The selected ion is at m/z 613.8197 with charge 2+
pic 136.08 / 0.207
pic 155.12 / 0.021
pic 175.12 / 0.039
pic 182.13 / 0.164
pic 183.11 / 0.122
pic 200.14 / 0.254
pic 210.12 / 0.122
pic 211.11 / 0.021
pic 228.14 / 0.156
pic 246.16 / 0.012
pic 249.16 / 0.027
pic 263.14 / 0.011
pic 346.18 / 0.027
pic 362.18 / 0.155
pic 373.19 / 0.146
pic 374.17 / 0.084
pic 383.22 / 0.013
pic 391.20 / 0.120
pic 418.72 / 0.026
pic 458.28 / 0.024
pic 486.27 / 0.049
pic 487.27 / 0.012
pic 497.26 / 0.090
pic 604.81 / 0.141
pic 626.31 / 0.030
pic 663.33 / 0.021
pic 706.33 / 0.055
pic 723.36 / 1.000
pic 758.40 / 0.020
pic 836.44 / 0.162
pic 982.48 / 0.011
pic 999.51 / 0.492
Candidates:
#1 QVYLPENHAR - firm, 99%
Elemental formula: C54H83N17O16 | Calculated mass: 1225.6204 Da | Intensity explained: 89% | Bonds covered: 8 of 9 | Protein's organism: Homo sapiens | Neutral mass: 1225.625 Da | Order taken from the database: Q1-V2
Peaks accounted for: 136.08 -> immonium Y, 175.12 -> y1, 200.14 -> a2, 210.12 -> b2-18, 211.11 -> b2-17, 228.14 -> b2, 246.16 -> y2, 263.14 -> internal VY, 362.18 -> y6(2+), 373.19 -> b3-18, 374.17 -> b3-17, 383.22 -> y3, 391.20 -> b3, 418.72 -> y7(2+), 486.27 -> b4-18, 497.26 -> y4, 604.81 -> parent-18(2+), 626.31 -> y5, 706.33 -> y6-17, 723.36 -> y6, 836.44 -> y7, 982.48 -> y8-17, 999.51 -> y8

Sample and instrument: Taxonomy: Homo sapiens. Fragmented using HCD.